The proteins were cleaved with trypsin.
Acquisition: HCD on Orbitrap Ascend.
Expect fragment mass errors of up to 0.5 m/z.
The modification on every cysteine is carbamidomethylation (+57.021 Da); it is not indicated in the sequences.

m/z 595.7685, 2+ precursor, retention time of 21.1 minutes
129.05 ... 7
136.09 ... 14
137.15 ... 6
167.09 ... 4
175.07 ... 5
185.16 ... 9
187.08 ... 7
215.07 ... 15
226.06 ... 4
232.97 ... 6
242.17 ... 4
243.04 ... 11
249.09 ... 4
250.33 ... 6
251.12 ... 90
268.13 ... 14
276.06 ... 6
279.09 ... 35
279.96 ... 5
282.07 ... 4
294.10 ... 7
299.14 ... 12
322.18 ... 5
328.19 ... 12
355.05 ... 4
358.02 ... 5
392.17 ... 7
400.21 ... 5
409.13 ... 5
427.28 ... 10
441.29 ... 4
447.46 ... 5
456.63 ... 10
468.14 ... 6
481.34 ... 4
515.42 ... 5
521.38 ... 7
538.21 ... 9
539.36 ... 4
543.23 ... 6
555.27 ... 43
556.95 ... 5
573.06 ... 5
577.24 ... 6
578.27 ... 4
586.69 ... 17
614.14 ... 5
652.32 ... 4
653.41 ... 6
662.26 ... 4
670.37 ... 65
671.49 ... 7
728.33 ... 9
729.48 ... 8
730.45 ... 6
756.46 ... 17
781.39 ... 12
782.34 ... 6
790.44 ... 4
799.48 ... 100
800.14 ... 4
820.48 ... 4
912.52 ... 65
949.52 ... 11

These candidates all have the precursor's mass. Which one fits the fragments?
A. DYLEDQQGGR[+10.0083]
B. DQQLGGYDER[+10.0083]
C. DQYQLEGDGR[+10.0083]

A fits best.

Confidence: secure
Assigned peaks: {"799.48": "y7", "251.12": "a2", "670.37": "y6", "912.52": "y8", "555.27": "y5", "279.09": "b2", "586.69": "p-H2O^2", "136.09": "imm(Y)", "299.14": "y3", "781.39": "y7-H2O", "949.52": "b8", "427.28": "y4", "456.63": "y8^2", "185.16": "y1", "538.21": "y9^2 or y5-NH3", "671.49": "y6 M+1", "521.38": "b4", "392.17": "b3", "653.41": "y6-NH3", "242.17": "y2", "652.32": "y6-H2O", "167.09": "y1-H2O"}